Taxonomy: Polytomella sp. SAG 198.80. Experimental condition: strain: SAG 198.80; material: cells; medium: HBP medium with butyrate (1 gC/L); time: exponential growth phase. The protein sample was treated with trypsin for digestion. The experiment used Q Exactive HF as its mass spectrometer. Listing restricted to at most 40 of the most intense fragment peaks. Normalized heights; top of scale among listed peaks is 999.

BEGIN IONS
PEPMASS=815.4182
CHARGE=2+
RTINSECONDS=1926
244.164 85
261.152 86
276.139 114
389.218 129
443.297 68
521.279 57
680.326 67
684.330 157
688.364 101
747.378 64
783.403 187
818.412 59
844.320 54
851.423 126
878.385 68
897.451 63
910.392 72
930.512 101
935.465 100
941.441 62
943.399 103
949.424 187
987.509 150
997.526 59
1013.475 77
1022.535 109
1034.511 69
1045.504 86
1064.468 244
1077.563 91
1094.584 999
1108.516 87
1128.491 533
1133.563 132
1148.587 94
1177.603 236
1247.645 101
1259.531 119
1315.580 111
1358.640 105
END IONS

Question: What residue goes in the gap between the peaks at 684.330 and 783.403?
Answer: Gap of 99.073 observed, consistent with residue mass 99.068 for valine (V).

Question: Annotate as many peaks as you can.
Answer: y_2 +PK at 244.164 | y_4 +NY at 521.279 | y_5 +Y at 684.330 | y_6 +V at 783.403 | y_8 +TI at 997.526 | y_9 +P at 1094.584 | b_3 +IFQ at 389.218 | y_9-NH3 at 1077.563 | internal PTIVYN at 688.364

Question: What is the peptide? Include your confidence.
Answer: IFQM(+15.99)PTIVYNYPK [high, 99%]

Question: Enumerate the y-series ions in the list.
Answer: y2, y4, y5, y6, y8 and y9.

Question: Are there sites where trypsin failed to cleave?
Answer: No missed cleavages.

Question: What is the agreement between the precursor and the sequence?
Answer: Compared with the calculated m/z (815.4209), the error amounts to -3.3 ppm.

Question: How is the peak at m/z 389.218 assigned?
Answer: At m/z 389.218 the ion is b_3, which denotes the first 3 residues (IFQ), charge 1+.